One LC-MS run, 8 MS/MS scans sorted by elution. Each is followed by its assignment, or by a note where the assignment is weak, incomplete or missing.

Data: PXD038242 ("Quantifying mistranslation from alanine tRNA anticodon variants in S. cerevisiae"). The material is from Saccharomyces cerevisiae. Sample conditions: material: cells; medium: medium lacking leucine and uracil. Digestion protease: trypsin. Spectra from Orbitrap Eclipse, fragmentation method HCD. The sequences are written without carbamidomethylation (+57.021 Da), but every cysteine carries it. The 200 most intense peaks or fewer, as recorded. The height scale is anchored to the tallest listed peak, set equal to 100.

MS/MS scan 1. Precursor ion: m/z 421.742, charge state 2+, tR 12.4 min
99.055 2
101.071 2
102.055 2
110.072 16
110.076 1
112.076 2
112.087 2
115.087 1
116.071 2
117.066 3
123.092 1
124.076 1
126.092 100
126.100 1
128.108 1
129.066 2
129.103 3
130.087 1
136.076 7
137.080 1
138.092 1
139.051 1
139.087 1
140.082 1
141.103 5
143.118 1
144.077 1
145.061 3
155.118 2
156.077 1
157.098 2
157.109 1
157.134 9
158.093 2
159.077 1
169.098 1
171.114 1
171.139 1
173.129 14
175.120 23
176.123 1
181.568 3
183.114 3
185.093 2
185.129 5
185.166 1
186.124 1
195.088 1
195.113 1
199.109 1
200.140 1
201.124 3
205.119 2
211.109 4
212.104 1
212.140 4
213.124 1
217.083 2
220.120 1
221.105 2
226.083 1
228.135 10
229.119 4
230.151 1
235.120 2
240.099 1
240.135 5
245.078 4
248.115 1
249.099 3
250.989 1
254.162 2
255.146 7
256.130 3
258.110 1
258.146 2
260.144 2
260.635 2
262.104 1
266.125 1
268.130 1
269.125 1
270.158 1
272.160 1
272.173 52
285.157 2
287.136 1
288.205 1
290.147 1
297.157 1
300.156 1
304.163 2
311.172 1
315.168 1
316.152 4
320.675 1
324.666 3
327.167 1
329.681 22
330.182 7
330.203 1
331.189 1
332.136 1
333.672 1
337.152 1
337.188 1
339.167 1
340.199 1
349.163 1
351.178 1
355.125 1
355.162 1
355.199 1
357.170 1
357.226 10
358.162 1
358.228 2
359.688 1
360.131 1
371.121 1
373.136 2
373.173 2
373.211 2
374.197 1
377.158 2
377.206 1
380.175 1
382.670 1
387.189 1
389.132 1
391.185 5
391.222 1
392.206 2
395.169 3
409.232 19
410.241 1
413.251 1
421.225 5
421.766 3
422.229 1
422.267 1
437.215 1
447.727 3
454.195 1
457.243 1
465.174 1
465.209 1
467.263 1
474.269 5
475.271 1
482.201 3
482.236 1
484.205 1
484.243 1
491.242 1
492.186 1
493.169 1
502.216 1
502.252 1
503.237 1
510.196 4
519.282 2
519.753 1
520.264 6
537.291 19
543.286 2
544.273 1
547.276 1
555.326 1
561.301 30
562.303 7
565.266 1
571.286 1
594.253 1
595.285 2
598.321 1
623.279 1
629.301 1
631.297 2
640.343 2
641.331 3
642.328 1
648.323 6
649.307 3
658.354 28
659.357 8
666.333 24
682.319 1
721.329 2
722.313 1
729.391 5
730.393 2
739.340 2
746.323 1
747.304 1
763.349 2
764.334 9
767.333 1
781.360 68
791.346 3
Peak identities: 102.055 [E immonium], 112.087 [R-NH3 immonium], 126.092 [K(ac)-NH3 immonium], 143.118 [K(ac) immonium], 157.109 [y1-H2O], 157.134 [a2], 158.093 [y1-NH3], 175.120 [y1], 176.123 [y1 13C], 185.129 [b2], 256.130 [int APS], 287.136 [y2-NH3], 304.163 [y2], 320.675 [y5-H2O++], 329.681 [y5++], 330.182 [y5++ 13C], 337.188 [int PSK(+42.01)-H2O], 355.199 [int PSK(+42.01)], 387.189 [int SK(+42.01)E], 457.243 [y3-NH3], 474.269 [y3], 475.271 [y3 13C], 484.243 [int PSK(+42.01)E], 543.286 [y4-H2O], 544.273 [y4-NH3], 561.301 [y4], 562.303 [y4 13C], 640.343 [y5-H2O], 641.331 [y5-NH3], 642.328 [y5-NH3 13C], 658.354 [y5], 659.357 [y5 13C], 729.391 [y6], 730.393 [y6 13C]
Sequence: IAPSK(+42.01)ER (95%)
Theoretical neutral mass: 841.4658 Da
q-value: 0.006
Source protein: Uridine kinase (URK1, P27515)
Neutral mass: 841.469 Da

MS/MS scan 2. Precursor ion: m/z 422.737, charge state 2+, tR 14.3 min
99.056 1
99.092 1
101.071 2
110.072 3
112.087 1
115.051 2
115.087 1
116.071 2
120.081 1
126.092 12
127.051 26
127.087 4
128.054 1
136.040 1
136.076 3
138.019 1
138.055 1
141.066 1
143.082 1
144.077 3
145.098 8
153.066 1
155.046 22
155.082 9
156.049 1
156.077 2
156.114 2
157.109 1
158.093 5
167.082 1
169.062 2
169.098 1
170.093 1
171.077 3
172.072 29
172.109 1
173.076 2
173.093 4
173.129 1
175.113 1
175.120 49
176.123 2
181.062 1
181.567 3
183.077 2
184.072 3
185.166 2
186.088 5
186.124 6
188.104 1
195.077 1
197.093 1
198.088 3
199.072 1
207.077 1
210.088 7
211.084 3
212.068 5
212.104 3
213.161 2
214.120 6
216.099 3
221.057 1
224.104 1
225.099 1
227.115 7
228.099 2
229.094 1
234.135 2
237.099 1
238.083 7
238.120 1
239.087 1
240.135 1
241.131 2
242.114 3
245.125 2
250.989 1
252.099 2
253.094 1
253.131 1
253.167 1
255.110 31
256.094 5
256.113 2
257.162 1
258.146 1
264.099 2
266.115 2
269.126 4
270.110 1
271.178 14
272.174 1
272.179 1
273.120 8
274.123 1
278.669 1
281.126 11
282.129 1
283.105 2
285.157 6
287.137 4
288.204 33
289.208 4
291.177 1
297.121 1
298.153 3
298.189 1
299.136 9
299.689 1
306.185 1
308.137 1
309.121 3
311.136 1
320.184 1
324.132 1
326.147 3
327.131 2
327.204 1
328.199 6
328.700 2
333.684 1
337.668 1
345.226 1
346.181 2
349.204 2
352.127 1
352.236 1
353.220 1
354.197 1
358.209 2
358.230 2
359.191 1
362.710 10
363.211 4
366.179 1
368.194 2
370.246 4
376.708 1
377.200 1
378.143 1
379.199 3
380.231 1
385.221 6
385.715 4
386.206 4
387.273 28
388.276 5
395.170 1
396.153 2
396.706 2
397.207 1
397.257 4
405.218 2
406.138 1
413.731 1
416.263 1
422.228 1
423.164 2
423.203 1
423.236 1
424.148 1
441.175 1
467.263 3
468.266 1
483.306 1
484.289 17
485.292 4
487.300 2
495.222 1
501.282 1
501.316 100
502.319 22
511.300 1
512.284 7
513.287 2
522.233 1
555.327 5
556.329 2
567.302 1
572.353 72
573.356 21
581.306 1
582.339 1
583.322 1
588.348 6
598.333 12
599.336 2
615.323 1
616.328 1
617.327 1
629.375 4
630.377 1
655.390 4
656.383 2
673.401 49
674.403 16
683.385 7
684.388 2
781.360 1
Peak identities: 112.087 [R-NH3 immonium], 144.077 [a2], 145.098 [int TA-CO], 155.046 [b2-NH3], 155.082 [int TA-H2O], 156.049 [b2-NH3 13C], 157.109 [y1-H2O], 158.093 [y1-NH3], 172.072 [b2], 173.076 [b2 13C], 173.093 [int TA], 175.120 [y1], 176.123 [y1 13C], 185.166 [int VI-CO], 186.088 [int AN], 186.124 [int NV-CO], 188.104 [int NT-CO], 198.088 [int NT-H2O], 213.161 [int VI], 214.120 [int NV], 216.099 [int NT], 245.125 [a3], 255.110 [b3-H2O], 256.094 [b3-NH3], 256.113 [b3-H2O 13C], 269.126 [int NTA-H2O], 271.178 [y2-NH3], 272.179 [y2-NH3 13C], 273.120 [b3], 274.123 [b3 13C], 285.157 [int ANV], 287.137 [int NTA], 288.204 [y2], 289.208 [y2 13C], 326.147 [b4-H2O], 327.131 [b4-NH3], 327.204 [int NVI], 328.199 [y6-H2O++], 328.700 [y6-H2O++ 13C], 370.246 [y3-NH3], 385.221 [y7-H2O++], 385.715 [y7-NH3++], 386.206 [int TANV], 387.273 [y3], 388.276 [y3 13C], 413.731 [parent-H2O++], 441.175 [b5-NH3], 483.306 [y4-H2O], 484.289 [y4-NH3], 485.292 [y4-NH3 13C], 501.316 [y4], 502.319 [y4 13C], 555.327 [y5-NH3], 556.329 [y5-NH3 13C], 572.353 [y5], 573.356 [y5 13C], 655.390 [y6-H2O], 673.401 [y6], 674.403 [y6 13C]
Sequence: GNTANVIR (70%); GNTANVLR (25%)
Neutral mass: 843.459 Da

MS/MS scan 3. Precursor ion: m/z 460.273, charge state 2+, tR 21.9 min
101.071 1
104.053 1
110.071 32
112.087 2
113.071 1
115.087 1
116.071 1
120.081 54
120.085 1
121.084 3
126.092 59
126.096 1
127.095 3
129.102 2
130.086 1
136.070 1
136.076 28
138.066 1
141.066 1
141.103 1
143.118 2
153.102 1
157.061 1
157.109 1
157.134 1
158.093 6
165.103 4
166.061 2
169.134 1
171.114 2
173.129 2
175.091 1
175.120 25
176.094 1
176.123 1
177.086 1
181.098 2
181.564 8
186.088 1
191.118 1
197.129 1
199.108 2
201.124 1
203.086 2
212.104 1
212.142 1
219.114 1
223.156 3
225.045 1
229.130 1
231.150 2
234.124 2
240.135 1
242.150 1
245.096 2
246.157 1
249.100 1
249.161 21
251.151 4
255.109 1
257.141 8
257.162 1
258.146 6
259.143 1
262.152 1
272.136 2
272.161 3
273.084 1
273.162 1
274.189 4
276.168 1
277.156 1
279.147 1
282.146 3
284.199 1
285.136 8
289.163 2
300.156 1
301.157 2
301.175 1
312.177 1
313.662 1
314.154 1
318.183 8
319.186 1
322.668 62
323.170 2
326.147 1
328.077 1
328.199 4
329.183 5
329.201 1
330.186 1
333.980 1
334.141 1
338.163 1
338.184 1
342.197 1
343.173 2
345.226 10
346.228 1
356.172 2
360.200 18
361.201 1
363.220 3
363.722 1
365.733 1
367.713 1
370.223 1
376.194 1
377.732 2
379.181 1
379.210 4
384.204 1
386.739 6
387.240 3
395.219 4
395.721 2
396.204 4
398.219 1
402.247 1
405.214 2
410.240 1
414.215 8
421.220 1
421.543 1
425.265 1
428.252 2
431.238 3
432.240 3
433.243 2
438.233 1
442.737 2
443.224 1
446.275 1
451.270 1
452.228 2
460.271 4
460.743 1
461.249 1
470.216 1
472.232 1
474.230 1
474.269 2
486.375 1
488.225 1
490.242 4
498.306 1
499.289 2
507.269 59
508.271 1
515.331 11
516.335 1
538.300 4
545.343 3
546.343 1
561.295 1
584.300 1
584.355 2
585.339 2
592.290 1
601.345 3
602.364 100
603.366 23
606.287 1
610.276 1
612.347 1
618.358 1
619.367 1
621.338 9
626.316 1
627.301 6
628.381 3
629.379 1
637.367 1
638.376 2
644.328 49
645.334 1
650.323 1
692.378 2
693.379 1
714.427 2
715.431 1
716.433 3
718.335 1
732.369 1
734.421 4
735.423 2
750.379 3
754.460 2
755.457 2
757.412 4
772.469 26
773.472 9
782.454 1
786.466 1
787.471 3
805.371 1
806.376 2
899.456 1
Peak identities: 112.087 [R-NH3 immonium], 120.081 [F immonium], 121.084 [F immonium 13C], 126.092 [K(ac)-NH3 immonium], 127.095 [K(ac)-NH3 immonium 13C], 143.118 [K(ac) immonium], 157.109 [y1-H2O], 158.093 [y1-NH3], 175.120 [y1], 176.123 [y1 13C], 272.136 [y2-NH3], 289.163 [y2], 301.157 [b2-NH3], 318.183 [b2], 319.186 [b2 13C], 377.732 [y6-H2O++], 386.739 [y6++], 387.240 [y6++ 13C], 402.247 [y3], 405.214 [b3], 428.252 [int SLLN], 451.270 [parent-H2O++], 460.271 [parent++], 498.306 [y4-NH3], 515.331 [y4], 516.335 [y4 13C], 584.355 [y5-H2O], 585.339 [y5-NH3], 602.364 [y5], 603.366 [y5 13C], 754.460 [y6-H2O], 755.457 [y6-H2O 13C], 772.469 [y6], 773.472 [y6 13C]
Sequence: FK(+42.01)SLLNR (25%); K(+42.01)FSLLNR (10%)
Neutral mass: 918.531 Da
Further peaks fit a co-eluting peptide: YIHFANR (2+), giving 277.156 [b2], 360.200 [y3], 414.215 [b3], 507.269 [y4], 644.328 [y5], 757.412 [y6]

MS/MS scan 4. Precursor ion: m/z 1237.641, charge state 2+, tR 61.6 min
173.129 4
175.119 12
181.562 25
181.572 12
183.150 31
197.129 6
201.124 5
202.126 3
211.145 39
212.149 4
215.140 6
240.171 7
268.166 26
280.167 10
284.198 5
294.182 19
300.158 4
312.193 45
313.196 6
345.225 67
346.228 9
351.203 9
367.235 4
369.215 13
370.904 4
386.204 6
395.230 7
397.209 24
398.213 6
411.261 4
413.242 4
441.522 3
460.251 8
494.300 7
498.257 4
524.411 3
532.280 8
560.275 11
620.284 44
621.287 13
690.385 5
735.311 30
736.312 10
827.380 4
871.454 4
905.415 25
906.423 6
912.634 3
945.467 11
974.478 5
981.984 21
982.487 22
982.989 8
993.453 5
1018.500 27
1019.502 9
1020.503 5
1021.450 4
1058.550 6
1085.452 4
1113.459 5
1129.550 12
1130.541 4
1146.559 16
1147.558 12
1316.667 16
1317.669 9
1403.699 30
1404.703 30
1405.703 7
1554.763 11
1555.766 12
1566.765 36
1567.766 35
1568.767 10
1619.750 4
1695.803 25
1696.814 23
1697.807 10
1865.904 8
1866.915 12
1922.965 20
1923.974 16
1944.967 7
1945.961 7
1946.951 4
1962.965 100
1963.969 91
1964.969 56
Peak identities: nothing assigned
Sequence: no peptide assigned
Neutral mass: 2473.267 Da

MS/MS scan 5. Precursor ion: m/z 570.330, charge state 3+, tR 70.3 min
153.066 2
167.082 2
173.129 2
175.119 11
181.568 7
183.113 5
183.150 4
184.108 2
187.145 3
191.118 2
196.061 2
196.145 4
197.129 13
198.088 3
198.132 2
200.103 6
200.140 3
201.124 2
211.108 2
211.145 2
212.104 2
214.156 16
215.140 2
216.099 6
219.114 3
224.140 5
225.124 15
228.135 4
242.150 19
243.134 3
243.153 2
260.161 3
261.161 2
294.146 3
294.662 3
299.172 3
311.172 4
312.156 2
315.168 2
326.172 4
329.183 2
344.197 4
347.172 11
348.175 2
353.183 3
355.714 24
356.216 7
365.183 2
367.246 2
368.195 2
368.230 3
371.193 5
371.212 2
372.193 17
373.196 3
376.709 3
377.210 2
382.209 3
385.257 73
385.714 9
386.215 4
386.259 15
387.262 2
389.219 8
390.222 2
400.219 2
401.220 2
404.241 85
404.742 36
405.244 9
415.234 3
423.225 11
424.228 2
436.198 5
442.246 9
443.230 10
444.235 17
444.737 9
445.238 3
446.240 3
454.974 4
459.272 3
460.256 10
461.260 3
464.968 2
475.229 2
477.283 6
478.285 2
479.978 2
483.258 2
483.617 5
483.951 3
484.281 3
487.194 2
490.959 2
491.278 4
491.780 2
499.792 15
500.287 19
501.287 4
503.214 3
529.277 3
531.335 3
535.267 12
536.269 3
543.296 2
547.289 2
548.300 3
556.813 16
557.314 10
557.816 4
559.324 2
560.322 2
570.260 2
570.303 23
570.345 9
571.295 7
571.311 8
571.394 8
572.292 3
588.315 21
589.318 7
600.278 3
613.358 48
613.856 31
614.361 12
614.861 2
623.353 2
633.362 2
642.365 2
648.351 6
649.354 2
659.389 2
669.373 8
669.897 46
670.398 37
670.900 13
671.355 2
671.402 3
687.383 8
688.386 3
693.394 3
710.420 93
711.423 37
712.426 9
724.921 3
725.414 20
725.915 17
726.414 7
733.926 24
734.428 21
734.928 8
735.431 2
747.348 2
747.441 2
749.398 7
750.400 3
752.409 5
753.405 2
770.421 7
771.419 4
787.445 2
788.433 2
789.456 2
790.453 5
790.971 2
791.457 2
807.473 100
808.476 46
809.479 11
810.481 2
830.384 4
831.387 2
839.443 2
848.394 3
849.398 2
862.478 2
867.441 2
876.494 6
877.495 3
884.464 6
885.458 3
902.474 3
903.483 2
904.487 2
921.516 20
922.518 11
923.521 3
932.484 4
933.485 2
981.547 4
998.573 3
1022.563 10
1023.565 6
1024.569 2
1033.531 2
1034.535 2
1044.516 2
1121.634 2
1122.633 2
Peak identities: 175.119 [y1], 215.140 [a2], 225.124 [b2-H2O], 243.134 [b2], 353.183 [b3-H2O], 371.193 [b3], 382.209 [int NPK(+42.01)], 491.278 [y8-NH3++], 491.780 [y8-NH3++ 13C], 499.792 [y8++], 531.335 [y4], 548.300 [y9-NH3++], 556.813 [y9++], 557.314 [y9++ 13C], 557.816 [y9++ 13C2], 613.358 [y10++], 613.856 [y10++ 13C], 614.361 [y10++ 13C2], 614.861 [y10++ 13C3], 642.365 [y5-H2O], 669.897 [y11++], 670.398 [y11++ 13C], 670.900 [y11++ 13C2], 671.402 [y11++ 13C3], 693.394 [b6-H2O], 724.921 [y12-H2O++], 725.414 [y12-NH3++], 725.915 [y12-NH3++ 13C], 726.414 [y12-NH3++ 13C2], 733.926 [y12++], 734.428 [y12++ 13C], 734.928 [y12++ 13C2], 735.431 [y12++ 13C3], 981.547 [y8-NH3], 998.573 [y8]
Sequence: (+42.01)-SLQLLNPK(+42.01)AESLRR (98%)
Theoretical neutral mass: 1707.9632 Da
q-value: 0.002
Source protein: T-complex protein 1 subunit zeta (CCT6, P39079)
Neutral mass: 1707.968 Da
Further peaks fit a co-eluting peptide: QLFAQVTNPPIDPIR (3+), giving 242.150 [b2], 385.257 [y3], 389.219 [b3], 460.256 [b4], 500.287 [y4], 588.315 [b5], 687.383 [b6], 710.420 [y6], 788.433 [b7], 807.473 [y7], 902.474 [b8], 921.516 [y8], 1022.563 [y9], 1121.634 [y10]

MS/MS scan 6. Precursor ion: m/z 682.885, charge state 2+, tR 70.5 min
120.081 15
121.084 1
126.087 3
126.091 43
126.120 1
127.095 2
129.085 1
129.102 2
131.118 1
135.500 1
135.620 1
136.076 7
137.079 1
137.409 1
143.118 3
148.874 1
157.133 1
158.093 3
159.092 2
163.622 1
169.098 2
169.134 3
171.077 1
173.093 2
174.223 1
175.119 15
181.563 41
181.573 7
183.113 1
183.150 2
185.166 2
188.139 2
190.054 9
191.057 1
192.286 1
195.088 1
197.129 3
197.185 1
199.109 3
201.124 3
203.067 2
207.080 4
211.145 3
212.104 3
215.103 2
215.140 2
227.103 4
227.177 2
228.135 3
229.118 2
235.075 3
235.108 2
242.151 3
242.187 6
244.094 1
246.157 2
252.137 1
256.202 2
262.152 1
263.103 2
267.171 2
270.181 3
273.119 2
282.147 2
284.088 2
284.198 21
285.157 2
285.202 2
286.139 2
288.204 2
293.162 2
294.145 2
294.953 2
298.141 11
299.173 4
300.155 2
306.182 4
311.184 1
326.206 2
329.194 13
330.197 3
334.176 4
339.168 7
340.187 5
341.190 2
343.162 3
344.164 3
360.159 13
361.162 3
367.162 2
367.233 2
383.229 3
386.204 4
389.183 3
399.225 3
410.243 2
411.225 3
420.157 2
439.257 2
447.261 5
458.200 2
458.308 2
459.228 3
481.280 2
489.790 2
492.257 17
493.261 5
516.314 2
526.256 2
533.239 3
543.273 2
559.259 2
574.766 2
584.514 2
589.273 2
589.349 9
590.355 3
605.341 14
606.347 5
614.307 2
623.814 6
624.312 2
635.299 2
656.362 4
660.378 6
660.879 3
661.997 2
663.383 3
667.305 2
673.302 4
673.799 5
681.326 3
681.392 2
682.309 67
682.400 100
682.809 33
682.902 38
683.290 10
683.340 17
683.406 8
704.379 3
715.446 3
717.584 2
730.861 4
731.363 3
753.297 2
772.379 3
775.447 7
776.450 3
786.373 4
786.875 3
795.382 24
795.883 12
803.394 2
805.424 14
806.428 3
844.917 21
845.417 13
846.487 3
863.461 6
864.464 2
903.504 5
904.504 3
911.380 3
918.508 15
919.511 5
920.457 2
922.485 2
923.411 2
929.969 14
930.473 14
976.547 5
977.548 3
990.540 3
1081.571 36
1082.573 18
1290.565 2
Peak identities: 126.091 [K(ac)-NH3 immonium], 127.095 [K(ac)-NH3 immonium 13C], 136.076 [Y immonium], 137.079 [Y immonium 13C], 143.118 [K(ac) immonium], 158.093 [y1-NH3], 175.119 [y1], 256.202 [a2], 267.171 [b2-NH3], 284.198 [b2], 285.202 [b2 13C], 288.204 [y2], 447.261 [b3], 589.349 [y5], 590.355 [y5 13C], 704.379 [y6], 805.424 [y7], 806.428 [y7 13C], 918.508 [y8], 919.511 [y8 13C], 1081.571 [y9], 1082.573 [y9 13C]
Sequence: LK(+42.01)YLTDGMLLR (85%); (+42.01)-LKYLTDGMLLR (10%)
Theoretical neutral mass: 1363.7534 Da
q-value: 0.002
Source protein: Probable ATP-dependent RNA helicase DHR2 (DHR2, P36009)
Neutral mass: 1363.755 Da

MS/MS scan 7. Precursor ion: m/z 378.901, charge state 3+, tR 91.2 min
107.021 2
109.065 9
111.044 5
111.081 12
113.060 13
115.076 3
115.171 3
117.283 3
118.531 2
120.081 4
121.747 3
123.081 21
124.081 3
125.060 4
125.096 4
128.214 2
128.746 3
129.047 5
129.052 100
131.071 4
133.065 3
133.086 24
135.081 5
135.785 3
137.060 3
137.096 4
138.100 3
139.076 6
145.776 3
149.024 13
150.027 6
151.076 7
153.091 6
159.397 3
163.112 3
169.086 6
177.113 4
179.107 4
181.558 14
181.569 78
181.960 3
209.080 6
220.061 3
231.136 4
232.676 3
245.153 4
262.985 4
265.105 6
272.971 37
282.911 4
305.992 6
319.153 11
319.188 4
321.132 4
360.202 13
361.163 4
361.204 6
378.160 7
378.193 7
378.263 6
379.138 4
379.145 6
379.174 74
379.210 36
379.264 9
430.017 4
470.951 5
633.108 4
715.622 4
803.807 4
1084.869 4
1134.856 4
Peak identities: nothing assigned
Sequence: not identified
Neutral mass: 1133.681 Da

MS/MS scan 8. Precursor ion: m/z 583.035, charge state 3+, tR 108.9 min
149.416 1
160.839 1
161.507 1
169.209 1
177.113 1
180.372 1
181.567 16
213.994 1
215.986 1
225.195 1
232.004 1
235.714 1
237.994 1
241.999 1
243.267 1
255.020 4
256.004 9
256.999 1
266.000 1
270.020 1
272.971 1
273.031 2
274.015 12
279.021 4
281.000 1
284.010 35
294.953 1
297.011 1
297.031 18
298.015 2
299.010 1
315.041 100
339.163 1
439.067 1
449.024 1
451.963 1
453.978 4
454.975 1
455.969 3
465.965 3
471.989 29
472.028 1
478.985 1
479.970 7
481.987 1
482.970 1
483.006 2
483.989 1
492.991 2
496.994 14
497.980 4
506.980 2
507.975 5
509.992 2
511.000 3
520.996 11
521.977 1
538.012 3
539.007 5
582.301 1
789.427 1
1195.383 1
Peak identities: nothing assigned
Sequence: no peptide assigned
Neutral mass: 1746.083 Da